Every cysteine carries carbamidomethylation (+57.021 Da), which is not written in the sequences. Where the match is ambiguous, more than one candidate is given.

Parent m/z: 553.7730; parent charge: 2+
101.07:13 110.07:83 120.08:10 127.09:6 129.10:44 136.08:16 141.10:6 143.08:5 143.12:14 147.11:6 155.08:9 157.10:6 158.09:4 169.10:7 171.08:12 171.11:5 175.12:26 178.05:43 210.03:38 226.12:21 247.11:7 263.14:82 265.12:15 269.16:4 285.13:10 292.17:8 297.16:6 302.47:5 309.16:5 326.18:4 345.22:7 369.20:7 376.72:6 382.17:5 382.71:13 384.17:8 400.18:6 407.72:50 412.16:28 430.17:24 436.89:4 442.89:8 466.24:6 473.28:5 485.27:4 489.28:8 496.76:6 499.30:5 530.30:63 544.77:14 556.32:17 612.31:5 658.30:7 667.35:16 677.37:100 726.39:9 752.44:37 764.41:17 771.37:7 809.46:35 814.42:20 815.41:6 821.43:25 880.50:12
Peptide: EYHFGQAVR (prob. 99%)
Modifications: none
Elemental formula: C50H71N15O14
Theoretical neutral mass: 1105.5305 Da
Error: +0.9 ppm
Matched intensity: 44%
Bond coverage: 6 of 8
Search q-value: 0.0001
Observed mass: 1105.531 Da
Order not fixed by the main ion series: E1-Y2, A7-V8
Interpreted peaks: 175.12 is y1, 345.22 is y3, 473.28 is y4, 530.30 is y5, 677.37 is y6, 407.72 is y7²⁺, 430.17 is b3, 158.09 is y1-NH3, 412.16 is b3-H2O, 265.12 is a2, 544.77 is prec-H2O²⁺, 143.12 is int AV-CO, 171.11 is int AV, 285.13 is int HF, 101.07 is imm Q, 110.07 is imm H, 120.08 is imm F, 136.08 is imm Y

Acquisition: The sample derives from Homo sapiens. Epidermis and dermis were separated with EDTA and homogenised in 8 M urea, digested with trypsin SMART beads, reduced, alkylated, extracted with ethyl acetate and desalted on R3 resin; CSH C18 nanoLC, Q Exactive HF, data-dependent acquisition. Cleavage enzyme: trypsin.